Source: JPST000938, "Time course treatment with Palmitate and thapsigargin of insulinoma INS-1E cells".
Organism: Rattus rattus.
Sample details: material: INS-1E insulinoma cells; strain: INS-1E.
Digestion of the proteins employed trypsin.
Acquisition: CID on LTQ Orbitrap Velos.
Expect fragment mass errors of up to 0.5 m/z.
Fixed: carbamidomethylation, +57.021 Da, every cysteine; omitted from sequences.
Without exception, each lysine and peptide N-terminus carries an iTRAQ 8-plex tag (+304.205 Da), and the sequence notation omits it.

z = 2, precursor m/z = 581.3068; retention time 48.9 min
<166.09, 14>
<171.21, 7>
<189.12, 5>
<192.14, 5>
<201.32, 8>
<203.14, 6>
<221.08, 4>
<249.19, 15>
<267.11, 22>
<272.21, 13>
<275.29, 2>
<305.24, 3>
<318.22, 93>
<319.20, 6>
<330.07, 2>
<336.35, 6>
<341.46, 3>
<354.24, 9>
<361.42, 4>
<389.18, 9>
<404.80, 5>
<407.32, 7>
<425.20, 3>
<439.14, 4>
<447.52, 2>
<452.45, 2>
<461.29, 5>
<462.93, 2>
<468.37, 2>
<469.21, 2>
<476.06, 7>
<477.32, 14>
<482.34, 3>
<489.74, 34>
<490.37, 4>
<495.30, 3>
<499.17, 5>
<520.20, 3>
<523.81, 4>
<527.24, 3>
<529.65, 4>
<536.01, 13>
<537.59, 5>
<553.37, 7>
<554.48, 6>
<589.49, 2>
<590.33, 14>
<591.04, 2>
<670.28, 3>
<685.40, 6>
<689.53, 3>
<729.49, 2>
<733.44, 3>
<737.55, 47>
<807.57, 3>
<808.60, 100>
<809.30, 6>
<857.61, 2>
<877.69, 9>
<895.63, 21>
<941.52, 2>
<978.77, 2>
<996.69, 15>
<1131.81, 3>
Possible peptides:
#1 GDLFASTF | high, 99%
Modifications: only the fixed ones; Molecular formula: C47[13C]7H80N11[15N]O16; Precursor mass error: -2.6 ppm; Share of listed intensity explained: 47%; Bonds covered: 6 of 7; Source protein: Ankyrin repeat and FYVE domain containing 1 (Ankfy1, A0A8I5Y6Q8); Measured neutral mass: 1160.599 Da; Specificity: one end was not made by the enzyme
Matched peaks: 166.09 y1, 249.19 y2-18, 267.11 y2, 354.24 y3, 407.32 y4-18, 425.20 y4, 477.32 b2, 590.33 b3, 685.40 y6, 737.55 b4, 808.60 b5, 877.69 b6-18, 895.63 b6, 978.77 b7-18, 996.69 b7